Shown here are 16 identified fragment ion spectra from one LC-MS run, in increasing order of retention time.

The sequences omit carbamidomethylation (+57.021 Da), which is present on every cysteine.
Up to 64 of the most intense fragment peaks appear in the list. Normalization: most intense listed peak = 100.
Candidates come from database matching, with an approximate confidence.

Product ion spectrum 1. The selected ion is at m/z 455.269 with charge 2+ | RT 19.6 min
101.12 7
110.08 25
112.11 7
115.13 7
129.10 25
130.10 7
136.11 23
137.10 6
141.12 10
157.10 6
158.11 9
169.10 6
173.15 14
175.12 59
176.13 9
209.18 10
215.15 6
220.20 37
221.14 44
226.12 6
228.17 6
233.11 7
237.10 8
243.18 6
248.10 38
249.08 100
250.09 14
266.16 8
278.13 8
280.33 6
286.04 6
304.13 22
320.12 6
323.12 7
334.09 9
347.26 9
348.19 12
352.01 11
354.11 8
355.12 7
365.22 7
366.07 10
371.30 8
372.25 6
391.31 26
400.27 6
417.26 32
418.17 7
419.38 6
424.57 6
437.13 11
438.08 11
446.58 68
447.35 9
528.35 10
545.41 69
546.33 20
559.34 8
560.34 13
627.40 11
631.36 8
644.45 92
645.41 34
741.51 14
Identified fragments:
mz,ion
175.12,y1
304.13,y2
417.26,y3
545.41,y4
644.45,y5
391.31,y6(2+)
266.16,b2
365.22,b3
157.10,y1-H2O
158.11,y1-NH3
400.27,y3-NH3
528.35,y4-NH3
627.40,y5-NH3
248.10,b2-H2O
249.08,b2-NH3
347.26,b3-H2O
348.19,b3-NH3
101.12,a1
446.58,precursor-H2O(2+)
110.08,immonium H
418.17,y3 M+1
546.33,y4 M+1
645.41,y5 M+1
Likeliest peptide: QHVKLER (prob. 99%)
Elemental formula: C39H68N14O11; Share of listed intensity explained: 61%; Neutral mass: 908.523 Da

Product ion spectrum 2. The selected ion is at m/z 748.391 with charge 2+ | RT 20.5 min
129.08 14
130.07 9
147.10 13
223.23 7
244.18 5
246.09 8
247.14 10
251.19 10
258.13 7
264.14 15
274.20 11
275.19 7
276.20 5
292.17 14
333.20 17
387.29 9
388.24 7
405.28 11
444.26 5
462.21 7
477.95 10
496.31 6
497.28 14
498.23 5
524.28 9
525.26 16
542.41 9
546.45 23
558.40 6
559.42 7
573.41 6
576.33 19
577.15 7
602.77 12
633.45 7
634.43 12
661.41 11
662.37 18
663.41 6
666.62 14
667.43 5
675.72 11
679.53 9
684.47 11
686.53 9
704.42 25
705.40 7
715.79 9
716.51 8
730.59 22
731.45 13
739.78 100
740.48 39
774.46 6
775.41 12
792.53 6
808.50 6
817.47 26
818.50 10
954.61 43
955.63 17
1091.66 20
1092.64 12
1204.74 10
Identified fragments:
mz,ion
147.10,y1
276.20,y2
333.20,y3
462.21,y4
576.33,y5
704.42,y6
817.47,y7
954.61,y8
477.95,y8(2+)
1091.66,y9
546.45,y9(2+)
1204.74,y10
684.47,y11(2+)
292.17,b2
405.28,b3
542.41,b4
679.53,b5
792.53,b6
129.08,y1-H2O
258.13,y2-H2O
444.26,y4-H2O
558.40,y5-H2O
559.42,y5-NH3
274.20,b2-H2O
387.29,b3-H2O
524.28,b4-H2O
525.26,b4-NH3
661.41,b5-H2O
662.37,b5-NH3
774.46,b6-H2O
775.41,b6-NH3
264.14,a2
739.78,precursor-H2O(2+)
577.15,y5 M+1
663.41,b5-NH3 M+1
705.40,y6 M+1
818.50,y7 M+1
955.63,y8 M+1
1092.64,y9 M+1
Likeliest peptide: QYLHHIKNEGEK (prob. 99%)
Elemental formula: C66H102N20O20; Share of listed intensity explained: 69%; Neutral mass: 1494.767 Da

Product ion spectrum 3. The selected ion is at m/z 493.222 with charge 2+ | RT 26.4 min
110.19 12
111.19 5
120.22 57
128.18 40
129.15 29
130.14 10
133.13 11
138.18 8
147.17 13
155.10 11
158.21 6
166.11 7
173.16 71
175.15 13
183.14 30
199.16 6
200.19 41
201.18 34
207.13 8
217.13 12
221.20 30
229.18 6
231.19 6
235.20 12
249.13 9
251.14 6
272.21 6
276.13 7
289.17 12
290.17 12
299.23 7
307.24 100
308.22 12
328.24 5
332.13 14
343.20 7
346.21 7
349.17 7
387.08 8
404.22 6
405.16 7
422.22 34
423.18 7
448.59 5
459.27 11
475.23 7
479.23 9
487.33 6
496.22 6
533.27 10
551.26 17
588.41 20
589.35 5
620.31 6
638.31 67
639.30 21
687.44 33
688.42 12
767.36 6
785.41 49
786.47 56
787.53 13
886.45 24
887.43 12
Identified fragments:
mz,ion
147.17,y1
307.24,y2
422.22,y3
551.26,y4
276.13,y4(2+)
638.31,y5
785.41,y6
886.45,y7
289.17,y2-H2O
404.22,y3-H2O
405.16,y3-NH3
533.27,y4-H2O
620.31,y5-H2O
767.36,y6-H2O
183.14,b2-H2O
173.16,a2
120.22,immonium F
423.18,y3 M+1
639.30,y5 M+1
887.43,y7 M+1
Likeliest peptide: VTFSEDCK (prob. 99%)
Elemental formula: C41H64N10O16S; Share of listed intensity explained: 49%; Neutral mass: 984.429 Da

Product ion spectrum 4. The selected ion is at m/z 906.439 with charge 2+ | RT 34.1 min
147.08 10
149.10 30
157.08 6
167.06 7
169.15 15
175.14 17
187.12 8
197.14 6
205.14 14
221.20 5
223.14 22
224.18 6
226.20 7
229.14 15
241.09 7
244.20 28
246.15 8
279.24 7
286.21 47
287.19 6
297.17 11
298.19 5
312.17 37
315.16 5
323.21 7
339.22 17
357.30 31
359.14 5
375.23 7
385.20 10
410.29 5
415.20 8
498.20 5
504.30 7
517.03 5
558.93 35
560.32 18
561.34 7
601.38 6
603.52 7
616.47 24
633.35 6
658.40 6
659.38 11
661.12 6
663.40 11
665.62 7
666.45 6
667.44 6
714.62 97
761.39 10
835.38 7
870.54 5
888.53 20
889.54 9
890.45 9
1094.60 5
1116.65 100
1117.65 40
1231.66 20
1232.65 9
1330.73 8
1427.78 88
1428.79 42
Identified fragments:
mz,ion
175.14,y1
375.23,y3
504.30,y4
633.35,y5
761.39,y6
890.45,y7
1116.65,y9
558.93,y9(2+)
1231.66,y10
616.47,y10(2+)
1330.73,y11
1427.78,y12
714.62,y12(2+)
229.14,b2
286.21,b3
385.20,b4
157.08,y1-H2O
357.30,a4 or y3-H2O
1117.65,y9 M+1
1232.65,y10 M+1
1428.79,y12 M+1
Likeliest peptide: LDGVPVDPEEKEEAER (prob. 99%)
Elemental formula: C76H122N20O31; Share of listed intensity explained: 59%; Neutral mass: 1810.863 Da

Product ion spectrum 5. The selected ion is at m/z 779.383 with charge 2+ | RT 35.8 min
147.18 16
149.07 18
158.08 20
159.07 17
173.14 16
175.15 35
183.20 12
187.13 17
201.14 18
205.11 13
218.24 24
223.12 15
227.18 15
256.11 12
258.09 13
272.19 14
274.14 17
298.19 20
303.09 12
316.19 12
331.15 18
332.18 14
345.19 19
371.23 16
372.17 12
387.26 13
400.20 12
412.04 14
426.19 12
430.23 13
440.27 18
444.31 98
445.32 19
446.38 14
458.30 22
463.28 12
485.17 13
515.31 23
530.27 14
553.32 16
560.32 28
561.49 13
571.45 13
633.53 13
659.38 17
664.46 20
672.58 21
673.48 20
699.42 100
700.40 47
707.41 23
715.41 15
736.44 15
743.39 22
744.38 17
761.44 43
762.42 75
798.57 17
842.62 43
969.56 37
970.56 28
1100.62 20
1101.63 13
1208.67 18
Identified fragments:
mz,ion
147.18,y1
218.24,y2
444.31,y4
515.31,y5
699.42,y7
798.57,y8
969.56,y10
1100.62,y11
201.14,b2
387.26,b4
458.30,b5
183.20,b2-H2O
440.27,b5-H2O
743.39,b8-NH3
173.14,a2
430.23,a5
445.32,y4 M+1
700.40,y7 M+1
970.56,y10 M+1
1101.63,y11 M+1
Likeliest peptide: LSEGAMGNVPSAPEAK (prob. 99%)
Elemental formula: C65H108N18O24S; Share of listed intensity explained: 41%; Neutral mass: 1556.751 Da

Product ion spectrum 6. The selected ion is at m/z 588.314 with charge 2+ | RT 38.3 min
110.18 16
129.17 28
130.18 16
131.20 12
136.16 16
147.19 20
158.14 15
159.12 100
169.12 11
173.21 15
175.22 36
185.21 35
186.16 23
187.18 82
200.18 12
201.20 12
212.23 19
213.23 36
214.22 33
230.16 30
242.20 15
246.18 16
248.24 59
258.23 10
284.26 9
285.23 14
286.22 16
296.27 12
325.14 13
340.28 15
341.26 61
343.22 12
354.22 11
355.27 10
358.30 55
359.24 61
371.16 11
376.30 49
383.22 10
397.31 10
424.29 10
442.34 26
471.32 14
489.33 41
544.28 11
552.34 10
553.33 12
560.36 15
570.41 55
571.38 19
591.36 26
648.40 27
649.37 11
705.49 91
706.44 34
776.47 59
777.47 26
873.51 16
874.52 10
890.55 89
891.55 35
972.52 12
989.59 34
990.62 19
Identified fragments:
mz,ion
175.22,y1
246.18,y2
591.36,y5
648.40,y6
705.49,y7
776.47,y8
890.55,y9
989.59,y10
187.18,b2
286.22,b3
471.32,b5
158.14,y1-NH3
873.51,y9-NH3
972.52,y10-NH3
169.12,b2-H2O
383.22,b4-NH3
159.12,a2
258.23,a3
649.37,y6 M+1
706.44,y7 M+1
777.47,y8 M+1
874.52,y9-NH3 M+1
891.55,y9 M+1
990.62,y10 M+1
Likeliest peptide: SVVNAGGPFTAR (prob. 99%)
Elemental formula: C51H82N16O16; Share of listed intensity explained: 46%; Neutral mass: 1174.613 Da

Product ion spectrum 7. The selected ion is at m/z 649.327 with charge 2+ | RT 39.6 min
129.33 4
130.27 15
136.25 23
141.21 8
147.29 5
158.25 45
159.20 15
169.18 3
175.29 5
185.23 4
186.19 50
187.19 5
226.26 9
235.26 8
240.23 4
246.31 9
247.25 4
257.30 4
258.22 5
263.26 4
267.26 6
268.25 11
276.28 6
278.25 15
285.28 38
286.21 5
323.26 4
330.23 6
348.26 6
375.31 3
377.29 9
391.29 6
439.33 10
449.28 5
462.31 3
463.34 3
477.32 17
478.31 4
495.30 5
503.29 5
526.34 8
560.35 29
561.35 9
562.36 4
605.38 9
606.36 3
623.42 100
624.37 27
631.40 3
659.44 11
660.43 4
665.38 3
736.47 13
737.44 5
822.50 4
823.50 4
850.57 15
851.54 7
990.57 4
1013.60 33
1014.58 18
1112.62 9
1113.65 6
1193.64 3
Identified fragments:
mz,ion
147.29,y1
276.28,y2
439.33,y3
526.34,y4
623.42,y5
736.47,y6
850.57,y7
1013.60,y8
1112.62,y9
186.19,b2
285.28,b3
562.36,b5
130.27,y1-NH3
258.22,y2-H2O
605.38,y5-H2O
169.18,b2-NH3
267.26,b3-H2O
268.25,b3-NH3
158.25,a2
257.30,a3
136.25,immonium Y
624.37,y5 M+1
737.44,y6 M+1
851.54,y7 M+1
1014.58,y8 M+1
1113.65,y9 M+1
Likeliest peptide: NAVYNIPSYEK (prob. 99%)
Elemental formula: C59H88N14O19; Share of listed intensity explained: 65%; Neutral mass: 1296.639 Da

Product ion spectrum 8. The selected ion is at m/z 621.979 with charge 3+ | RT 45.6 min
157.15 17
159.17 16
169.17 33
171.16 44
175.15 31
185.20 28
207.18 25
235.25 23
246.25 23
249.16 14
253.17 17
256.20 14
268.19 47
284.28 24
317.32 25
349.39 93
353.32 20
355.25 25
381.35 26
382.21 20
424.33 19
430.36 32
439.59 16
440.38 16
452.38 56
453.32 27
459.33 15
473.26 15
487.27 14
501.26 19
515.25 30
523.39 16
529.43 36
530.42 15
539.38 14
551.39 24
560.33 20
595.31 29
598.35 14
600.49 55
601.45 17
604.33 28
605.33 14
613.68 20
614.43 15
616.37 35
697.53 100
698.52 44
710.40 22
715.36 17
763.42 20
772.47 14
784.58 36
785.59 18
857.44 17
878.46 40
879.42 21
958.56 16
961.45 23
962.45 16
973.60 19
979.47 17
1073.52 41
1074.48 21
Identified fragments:
mz,ion
246.25,y2
317.32,y3
159.17,y3(2+)
430.36,y4
529.43,y5
600.49,y6
697.53,y7
349.39,y7(2+)
784.58,y8
551.39,y11(2+)
235.25,b2
501.26,b4
763.42,b6
878.46,b7
979.47,b8
598.35,b5-H2O
961.45,b8-H2O
207.18,a2
473.26,a4
530.42,y5 M+1
601.45,y6 M+1
698.52,y7 M+1
785.59,y8 M+1
879.42,b7 M+1
962.45,b8-H2O M+1
Likeliest peptide: YAEHDFDTTSPAVLAVK (prob. 99%)
Elemental formula: C84H126N20O28; Share of listed intensity explained: 46%; Neutral mass: 1862.915 Da

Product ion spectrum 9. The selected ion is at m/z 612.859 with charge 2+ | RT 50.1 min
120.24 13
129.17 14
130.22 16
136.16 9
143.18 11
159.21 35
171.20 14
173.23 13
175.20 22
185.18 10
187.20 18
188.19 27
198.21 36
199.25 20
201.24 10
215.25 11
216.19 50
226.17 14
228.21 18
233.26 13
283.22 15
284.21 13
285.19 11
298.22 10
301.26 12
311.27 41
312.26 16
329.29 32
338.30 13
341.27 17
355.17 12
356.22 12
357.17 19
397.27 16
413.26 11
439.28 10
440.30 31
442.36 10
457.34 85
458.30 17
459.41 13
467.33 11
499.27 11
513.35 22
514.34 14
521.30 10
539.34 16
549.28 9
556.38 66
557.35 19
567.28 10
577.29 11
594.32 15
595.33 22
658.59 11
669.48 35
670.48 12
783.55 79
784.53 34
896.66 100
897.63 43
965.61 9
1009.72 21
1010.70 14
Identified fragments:
mz,ion
175.20,y1
457.34,y4
556.38,y5
669.48,y6
783.55,y7
896.66,y8
1009.72,y9
216.19,b2
329.29,b3
442.36,b4
439.28,y4-H2O
440.30,y4-NH3
198.21,b2-H2O
311.27,b3-H2O
188.19,a2
301.26,a3
965.61,a9
539.34,b5-NH3 or y5-NH3
458.30,y4 M+1
557.35,y5 M+1
670.48,y6 M+1
784.53,y7 M+1
897.63,y8 M+1
1010.70,y9 M+1
Likeliest peptide: NTILNIVPQGR (prob. 99%)
Elemental formula: C53H93N17O16; Share of listed intensity explained: 59%; Neutral mass: 1223.703 Da

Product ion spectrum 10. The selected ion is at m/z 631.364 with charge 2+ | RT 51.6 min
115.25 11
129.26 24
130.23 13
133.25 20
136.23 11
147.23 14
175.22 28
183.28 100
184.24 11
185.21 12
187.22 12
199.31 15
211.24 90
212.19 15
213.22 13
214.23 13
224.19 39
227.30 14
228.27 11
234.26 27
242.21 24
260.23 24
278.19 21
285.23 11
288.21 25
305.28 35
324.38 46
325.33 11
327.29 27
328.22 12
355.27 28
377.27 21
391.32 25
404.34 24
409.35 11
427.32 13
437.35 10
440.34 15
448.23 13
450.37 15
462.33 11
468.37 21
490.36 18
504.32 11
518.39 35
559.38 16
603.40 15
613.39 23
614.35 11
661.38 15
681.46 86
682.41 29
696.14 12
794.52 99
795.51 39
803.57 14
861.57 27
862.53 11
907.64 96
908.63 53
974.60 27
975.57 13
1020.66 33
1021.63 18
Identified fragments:
mz,ion
147.23,y1
234.26,y2
305.28,y3
404.34,y4
518.39,y5
681.46,y6
794.52,y7
907.64,y8
1020.66,y9
559.38,y10(2+)
242.21,b3
355.27,b4
468.37,b5
129.26,y1-H2O
288.21,y3-NH3
224.19,b3-H2O
450.37,b5-H2O
327.29,a4
440.34,a5
136.23,immonium Y
682.41,y6 M+1
795.51,y7 M+1
908.63,y8 M+1
1021.63,y9 M+1
Likeliest peptide: GSPLLIYNVASK (prob. 99%)
Elemental formula: C58H96N14O17; Share of listed intensity explained: 51%; Neutral mass: 1260.713 Da

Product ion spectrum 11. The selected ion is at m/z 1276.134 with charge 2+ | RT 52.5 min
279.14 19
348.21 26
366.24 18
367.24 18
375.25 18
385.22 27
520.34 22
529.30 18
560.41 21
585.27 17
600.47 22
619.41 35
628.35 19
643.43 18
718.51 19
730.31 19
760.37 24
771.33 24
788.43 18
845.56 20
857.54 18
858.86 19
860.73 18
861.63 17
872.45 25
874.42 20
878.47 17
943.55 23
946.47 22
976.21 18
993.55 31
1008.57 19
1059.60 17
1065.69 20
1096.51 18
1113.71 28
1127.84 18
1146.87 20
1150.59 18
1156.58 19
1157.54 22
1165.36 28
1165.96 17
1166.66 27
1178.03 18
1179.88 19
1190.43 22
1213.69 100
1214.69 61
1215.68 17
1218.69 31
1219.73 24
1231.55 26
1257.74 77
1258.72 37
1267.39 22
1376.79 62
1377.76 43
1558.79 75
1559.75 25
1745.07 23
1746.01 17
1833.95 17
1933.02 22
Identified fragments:
mz,ion
760.37,y7
1008.57,y9
1218.69,y11
1558.79,y14
1833.95,y16
1933.02,y17
1113.71,y20(2+)
520.34,b5
619.41,b6
718.51,b7
878.47,b8
993.55,b9
1267.39,precursor-H2O(2+)
1559.75,y14 M+1
Likeliest peptide: VILHGVVCDPENPLFTPEGCAAR (prob. 99%)
Elemental formula: C111H175N31O34S2; Share of listed intensity explained: 23%; Neutral mass: 2550.253 Da

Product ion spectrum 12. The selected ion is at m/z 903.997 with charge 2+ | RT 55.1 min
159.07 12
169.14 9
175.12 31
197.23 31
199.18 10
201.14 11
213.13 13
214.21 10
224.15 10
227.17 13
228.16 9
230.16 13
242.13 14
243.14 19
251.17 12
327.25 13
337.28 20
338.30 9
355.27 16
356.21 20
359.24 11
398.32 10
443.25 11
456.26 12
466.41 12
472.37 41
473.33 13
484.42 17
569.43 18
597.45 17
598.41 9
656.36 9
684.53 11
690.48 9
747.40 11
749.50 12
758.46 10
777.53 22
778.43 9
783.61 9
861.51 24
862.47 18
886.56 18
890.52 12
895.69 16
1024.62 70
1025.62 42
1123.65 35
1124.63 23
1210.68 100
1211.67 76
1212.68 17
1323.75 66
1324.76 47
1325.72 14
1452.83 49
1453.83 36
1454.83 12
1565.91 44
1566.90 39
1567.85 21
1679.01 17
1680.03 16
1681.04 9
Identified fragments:
mz,ion
175.12,y1
359.24,y3
472.37,y4
747.40,y6
861.51,y7
1024.62,y8
1123.65,y9
1210.68,y10
1323.75,y11
1452.83,y12
1565.91,y13
1679.01,y14
242.13,b2
355.27,b3
484.42,b4
597.45,b5
684.53,b6
783.61,b7
337.28,b3-H2O
466.41,b4-H2O
327.25,a3
569.43,y5-H2O or a5
473.33,y4 M+1
598.41,b5 M+1
1025.62,y8 M+1
1124.63,y9 M+1
1211.67,y10 M+1
1324.76,y11 M+1
1453.83,y12 M+1
1566.90,y13 M+1
1680.03,y14 M+1
Likeliest peptide: KLLELSVYNCDLALR (prob. 99%)
Elemental formula: C80H135N21O24S; Share of listed intensity explained: 68%; Neutral mass: 1805.979 Da

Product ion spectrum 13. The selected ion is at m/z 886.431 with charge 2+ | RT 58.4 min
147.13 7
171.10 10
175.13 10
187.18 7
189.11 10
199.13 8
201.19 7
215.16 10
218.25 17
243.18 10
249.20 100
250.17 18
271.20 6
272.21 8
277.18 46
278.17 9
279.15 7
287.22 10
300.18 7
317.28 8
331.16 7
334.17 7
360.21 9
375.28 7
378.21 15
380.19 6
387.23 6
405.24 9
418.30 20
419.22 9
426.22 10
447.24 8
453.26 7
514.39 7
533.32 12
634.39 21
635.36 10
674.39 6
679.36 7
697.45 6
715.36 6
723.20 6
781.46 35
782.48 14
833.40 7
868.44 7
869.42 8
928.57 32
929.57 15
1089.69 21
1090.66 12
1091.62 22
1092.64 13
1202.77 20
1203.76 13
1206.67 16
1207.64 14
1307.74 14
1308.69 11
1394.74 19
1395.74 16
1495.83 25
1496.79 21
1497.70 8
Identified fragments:
mz,ion
147.13,y1
218.25,y2
317.28,y3
418.30,y4
533.32,y5
634.39,y6
781.46,y7
928.57,y8
1091.62,y9
1206.67,y10
1307.74,y11
1394.74,y12
1495.83,y13
277.18,b2
378.21,b3
201.19,y2-NH3
300.18,y3-NH3
360.21,b3-H2O
447.24,b4-H2O
249.20,a2
635.36,y6 M+1
782.48,y7 M+1
929.57,y8 M+1
1092.64,y9 M+1
1207.64,y10 M+1
1308.69,y11 M+1
1395.74,y12 M+1
1496.79,y13 M+1
Likeliest peptide: YLTSTDYFFTDTVAK (prob. 99%)
Elemental formula: C83H118N16O27; Share of listed intensity explained: 63%; Neutral mass: 1770.847 Da

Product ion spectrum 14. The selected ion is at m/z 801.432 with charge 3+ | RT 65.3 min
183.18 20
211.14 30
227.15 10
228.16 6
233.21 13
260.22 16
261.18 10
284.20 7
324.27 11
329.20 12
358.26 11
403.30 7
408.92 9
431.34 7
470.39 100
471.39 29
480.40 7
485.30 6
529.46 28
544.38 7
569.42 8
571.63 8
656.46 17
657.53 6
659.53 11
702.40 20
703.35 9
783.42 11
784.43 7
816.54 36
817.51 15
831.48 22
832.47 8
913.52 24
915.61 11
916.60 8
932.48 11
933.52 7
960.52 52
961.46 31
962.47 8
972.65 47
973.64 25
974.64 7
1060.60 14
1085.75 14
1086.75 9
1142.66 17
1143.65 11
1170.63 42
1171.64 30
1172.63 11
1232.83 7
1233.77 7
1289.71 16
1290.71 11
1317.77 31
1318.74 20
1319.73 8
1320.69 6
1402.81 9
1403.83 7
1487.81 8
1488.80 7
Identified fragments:
mz,ion
260.22,y2
470.39,y4
656.46,y6
816.54,y7
408.92,y7(2+)
915.61,y8
972.65,y9
1085.75,y10
1232.83,y11
702.40,b6
831.48,b7
960.52,b8
529.46,b9(2+)
1170.63,b10
1317.77,b11
659.53,b11(2+)
1487.81,b13
932.48,a8
569.42,y5 or b5-H2O
471.39,y4 M+1
657.53,y6 M+1
703.35,b6 M+1
817.51,y7 M+1
832.47,b7 M+1
916.60,y8 M+1
961.46,b8 M+1
973.64,y9 M+1
1086.75,y10 M+1
1171.64,b10 M+1
1233.77,y11 M+1
1318.74,b11 M+1
1488.80,b13 M+1
Likeliest peptide: LRESTDEEPLFIGVCSVPLIK (prob. 99%)
Elemental formula: C107H176N26O34S; Share of listed intensity explained: 67%; Neutral mass: 2401.274 Da

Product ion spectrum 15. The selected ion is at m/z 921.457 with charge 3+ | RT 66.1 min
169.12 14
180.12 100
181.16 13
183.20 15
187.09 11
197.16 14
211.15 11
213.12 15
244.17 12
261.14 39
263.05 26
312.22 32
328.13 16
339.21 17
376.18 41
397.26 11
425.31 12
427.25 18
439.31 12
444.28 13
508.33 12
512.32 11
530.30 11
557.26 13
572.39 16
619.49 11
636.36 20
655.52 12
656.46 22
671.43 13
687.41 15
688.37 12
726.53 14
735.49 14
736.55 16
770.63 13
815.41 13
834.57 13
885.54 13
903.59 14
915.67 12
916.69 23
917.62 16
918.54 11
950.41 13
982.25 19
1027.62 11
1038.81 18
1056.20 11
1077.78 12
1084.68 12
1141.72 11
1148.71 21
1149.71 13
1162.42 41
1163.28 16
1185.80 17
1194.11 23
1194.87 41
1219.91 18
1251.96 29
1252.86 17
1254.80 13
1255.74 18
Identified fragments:
mz,ion
508.33,y4
636.36,y5
735.49,y6
834.57,y7
1148.71,y10
982.25,y17(2+)
1038.81,y18(2+)
1194.11,y21(2+)
1251.96,y22(2+)
261.14,b2
376.18,b3
687.41,b6
915.67,precursor-H2O(3+)
1149.71,y10 M+1
Likeliest peptide: IM[Oxidation]DPDVISVDHYNVAQDVVQM[Oxidation]LTK (prob. 99%)
Elemental formula: C119H192N30O41S2; Share of listed intensity explained: 25%; Neutral mass: 2761.349 Da

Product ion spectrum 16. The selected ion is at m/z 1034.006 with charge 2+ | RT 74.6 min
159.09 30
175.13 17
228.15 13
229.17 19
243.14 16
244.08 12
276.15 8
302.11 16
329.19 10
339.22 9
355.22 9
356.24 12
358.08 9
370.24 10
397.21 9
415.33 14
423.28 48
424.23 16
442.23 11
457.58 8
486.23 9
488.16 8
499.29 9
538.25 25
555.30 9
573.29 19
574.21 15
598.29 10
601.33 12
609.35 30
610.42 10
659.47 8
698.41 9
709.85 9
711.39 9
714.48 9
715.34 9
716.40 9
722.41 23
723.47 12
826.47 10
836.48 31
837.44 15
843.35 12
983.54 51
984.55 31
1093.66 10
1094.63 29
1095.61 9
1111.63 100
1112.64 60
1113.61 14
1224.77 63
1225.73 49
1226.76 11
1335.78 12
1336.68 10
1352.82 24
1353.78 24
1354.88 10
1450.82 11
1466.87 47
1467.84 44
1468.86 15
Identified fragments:
mz,ion
175.13,y1
276.15,y2
423.28,y3
538.25,y4
609.35,y5
722.41,y6
836.48,y7
983.54,y8
1111.63,y9
1224.77,y10
1352.82,y11
1466.87,y12
229.17,b2
358.08,b3
415.33,b4
601.33,b5
715.34,b6
843.35,b7
397.21,b4-H2O
698.41,b6-NH3
826.47,b7-NH3
573.29,a5
159.09,immonium W
424.23,y3 M+1
610.42,y5 M+1
723.47,y6 M+1
837.44,y7 M+1
984.55,y8 M+1
1112.64,y9 M+1
1225.73,y10 M+1
1353.78,y11 M+1
1467.84,y12 M+1
Likeliest peptide: LDEGWNQIQFNLADFTR (prob. 99%)
Elemental formula: C93H135N25O29; Share of listed intensity explained: 71%; Neutral mass: 2065.997 Da

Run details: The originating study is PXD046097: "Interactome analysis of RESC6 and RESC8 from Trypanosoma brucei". The sample material stems from Trypanosoma brucei. The study asks how the organizer protein RESC14 shapes protein interactions within the RNA editing substrate binding complex in Trypanosoma brucei mitochondria. RESC6 and RESC8 were TurboID-tagged in a RESC14 RNAi background, biotinylated mitochondrial proteins were pulled down with streptavidin, and the parental 29-13 cells served as the negative control. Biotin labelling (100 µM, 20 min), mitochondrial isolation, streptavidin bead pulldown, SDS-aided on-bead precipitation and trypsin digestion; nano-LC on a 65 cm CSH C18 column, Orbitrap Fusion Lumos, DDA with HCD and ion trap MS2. Digestion enzyme: trypsin. The spectra come from Orbitrap Fusion Lumos, and fragmentation was by HCD. Expect fragment mass errors of up to 0.5 m/z.